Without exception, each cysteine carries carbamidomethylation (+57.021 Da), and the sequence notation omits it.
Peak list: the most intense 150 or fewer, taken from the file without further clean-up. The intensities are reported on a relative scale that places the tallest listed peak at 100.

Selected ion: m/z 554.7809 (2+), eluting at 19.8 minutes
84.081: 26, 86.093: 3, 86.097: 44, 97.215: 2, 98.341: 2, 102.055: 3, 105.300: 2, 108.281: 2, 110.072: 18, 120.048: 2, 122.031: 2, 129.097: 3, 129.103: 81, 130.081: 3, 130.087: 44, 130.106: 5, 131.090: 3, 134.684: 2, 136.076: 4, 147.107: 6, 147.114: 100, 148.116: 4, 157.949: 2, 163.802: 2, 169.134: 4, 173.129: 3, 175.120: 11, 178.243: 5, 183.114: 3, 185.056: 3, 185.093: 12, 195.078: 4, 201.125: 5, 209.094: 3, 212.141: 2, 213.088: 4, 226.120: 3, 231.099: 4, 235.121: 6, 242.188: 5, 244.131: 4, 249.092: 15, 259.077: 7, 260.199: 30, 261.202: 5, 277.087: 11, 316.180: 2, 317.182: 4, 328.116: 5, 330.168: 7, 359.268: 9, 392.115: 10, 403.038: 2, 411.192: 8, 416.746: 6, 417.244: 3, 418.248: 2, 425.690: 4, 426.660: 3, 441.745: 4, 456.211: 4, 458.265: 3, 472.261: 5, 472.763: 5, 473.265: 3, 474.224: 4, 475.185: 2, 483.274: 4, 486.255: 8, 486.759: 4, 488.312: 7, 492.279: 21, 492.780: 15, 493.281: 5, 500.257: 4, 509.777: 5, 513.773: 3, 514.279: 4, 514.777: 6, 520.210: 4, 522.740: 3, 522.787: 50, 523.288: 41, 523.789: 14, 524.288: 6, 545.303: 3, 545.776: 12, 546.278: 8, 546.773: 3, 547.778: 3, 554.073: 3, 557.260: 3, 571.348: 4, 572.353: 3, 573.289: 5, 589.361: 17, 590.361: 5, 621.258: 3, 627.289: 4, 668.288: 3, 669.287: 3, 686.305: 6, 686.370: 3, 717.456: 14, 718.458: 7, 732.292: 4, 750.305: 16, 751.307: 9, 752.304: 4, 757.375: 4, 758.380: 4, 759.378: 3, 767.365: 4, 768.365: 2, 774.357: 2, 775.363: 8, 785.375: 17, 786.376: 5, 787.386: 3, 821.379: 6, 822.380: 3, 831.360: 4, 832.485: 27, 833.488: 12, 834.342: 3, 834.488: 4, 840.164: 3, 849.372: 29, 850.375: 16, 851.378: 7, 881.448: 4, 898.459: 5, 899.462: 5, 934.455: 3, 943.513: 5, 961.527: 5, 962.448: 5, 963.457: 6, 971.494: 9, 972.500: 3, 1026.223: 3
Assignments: 147.114 = y1 +K, 260.199 = y2 +I, 359.268 = y3 +V, 488.312 = y4 +E, 589.361 = y5 +T, 717.456 = y6 +K, 832.485 = y7 +D, 416.746 = y7++, 961.527 = y8 +E, 277.087 = b2 +M(+15.99)E, 392.115 = b3 +D, 520.210 = b4 +K, 621.258 = b5 +T, 750.305 = b6 +E, 849.372 = b7 +V, 129.103 = y1-H2O, 130.087 = y1-NH3, 242.188 = y2-H2O, 571.348 = y5-H2O, 943.513 = y8-H2O, 472.261 = y8-H2O++, 213.088 = b2-CH4SO, 259.077 = b2-H2O, 328.116 = b3-CH4SO, 456.211 = b4-CH4SO, 557.260 = b5-CH4SO, 686.305 = b6-CH4SO, 732.292 = b6-H2O, 785.375 = b7-CH4SO, 831.360 = b7-H2O, 898.459 = b8-CH4SO, 120.048 = a1, 249.092 = a2, 821.379 = a7, 522.787 = p-CH4SO++, 545.776 = p-H2O++, 231.099 = int(TE), 244.131 = int(DK), 330.168 = int(TEV), 458.265 = int(KTEV), 474.224 = int(EDKT), 84.081 = immonium K-NH3, 86.097 = immonium L/I, 102.055 = immonium E, 130.106 = y1-H2O 13C, 131.090 = y1-NH3 13C, 148.116 = y1 13C, 261.202 = y2 13C, 417.244 = y7++ 13C, 472.763 = y8-H2O++ 13C, 473.265 = y8-H2O++ 13C2, 523.288 = p-CH4SO++ 13C, 523.789 = p-CH4SO++ 13C2, 524.288 = p-CH4SO++ 13C3, 546.278 = p-H2O++ 13C, 572.353 = y5-H2O 13C, 590.361 = y5 13C, 718.458 = y6 13C, 751.307 = b6 13C, 752.304 = b6 13C2, 786.376 = b7-CH4SO 13C, 787.386 = b7-CH4SO 13C2, 822.380 = a7 13C, 833.488 = y7 13C, 834.488 = y7 13C2, 850.375 = b7 13C, 851.378 = b7 13C2, 899.462 = b8-CH4SO 13C
Proposed sequence: M(+15.99)EDKTEVIK (99%)
Calculated monoisotopic mass: 1107.5482 Da
Share of listed intensity explained: 72%
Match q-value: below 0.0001

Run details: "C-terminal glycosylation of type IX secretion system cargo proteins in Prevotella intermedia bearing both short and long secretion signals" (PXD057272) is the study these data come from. The sample derives from Prevotella intermedia ATCC 25611 = DSM 20706. The sample: strain: ATCC 25611; medium: brain-heart infusion and tryptic soy broth with hemin, vitamin K and cysteine; time: 24 h growth. Enzyme used for proteolysis: trypsin. The instrument used was Orbitrap Fusion Lumos.